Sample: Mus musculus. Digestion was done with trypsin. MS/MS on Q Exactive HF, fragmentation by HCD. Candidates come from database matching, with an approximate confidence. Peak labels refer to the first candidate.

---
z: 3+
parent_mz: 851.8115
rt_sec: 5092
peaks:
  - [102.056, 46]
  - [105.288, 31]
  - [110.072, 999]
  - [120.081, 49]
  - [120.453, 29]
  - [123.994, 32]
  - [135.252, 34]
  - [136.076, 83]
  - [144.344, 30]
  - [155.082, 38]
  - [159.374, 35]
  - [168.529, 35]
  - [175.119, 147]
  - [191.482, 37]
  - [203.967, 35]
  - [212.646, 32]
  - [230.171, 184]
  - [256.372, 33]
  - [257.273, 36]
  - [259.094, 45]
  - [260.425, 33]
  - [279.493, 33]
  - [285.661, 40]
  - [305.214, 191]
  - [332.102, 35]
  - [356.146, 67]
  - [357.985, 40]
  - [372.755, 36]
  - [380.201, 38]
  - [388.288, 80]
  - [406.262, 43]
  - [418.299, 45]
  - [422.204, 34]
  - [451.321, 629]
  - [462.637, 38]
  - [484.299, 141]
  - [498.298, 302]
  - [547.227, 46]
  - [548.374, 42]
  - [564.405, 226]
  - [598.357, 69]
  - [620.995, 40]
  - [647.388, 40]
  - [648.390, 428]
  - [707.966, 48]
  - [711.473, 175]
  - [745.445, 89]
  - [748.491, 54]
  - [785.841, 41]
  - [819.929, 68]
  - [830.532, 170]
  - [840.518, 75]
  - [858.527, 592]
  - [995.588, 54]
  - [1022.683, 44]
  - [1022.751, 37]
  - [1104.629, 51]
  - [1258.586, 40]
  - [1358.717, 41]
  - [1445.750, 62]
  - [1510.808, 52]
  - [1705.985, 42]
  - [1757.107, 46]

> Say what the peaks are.
451.321  y(1) +K(tmtpro)
564.405  y(2) +L
711.473  y(3) +F
840.518  y(4) +E
1358.717  y(8)
1445.750  y(9) +S
406.262  b(1) +(tmtpro)-T
648.390  b(3) +IE
745.445  b(4) +P
858.527  b(5) +I
995.588  b(6) +H
498.298  b(6)++
598.357  b(8)++ +LS
830.532  a(5)
259.094  internal EE
356.146  internal PEE
102.056  imm E
110.072  imm H
120.081  imm F
136.076  imm Y
305.214  cleaved tag

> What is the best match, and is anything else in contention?
1. (tmtpro)-TIEPIHLSPEEYEFLK(tmtpro) [very high, 99%]

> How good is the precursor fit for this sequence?
Calculated m/z 851.8081 implies an error of +4.0 ppm.

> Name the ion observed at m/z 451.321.
m/z 451.321 is identified as y(1), representing the last residue (K), charge 1+.

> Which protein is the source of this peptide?
Mitochondrial ribonuclease P catalytic subunit (Prorp, Q8JZY4), residues 351 to 366.

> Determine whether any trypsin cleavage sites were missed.
There are none.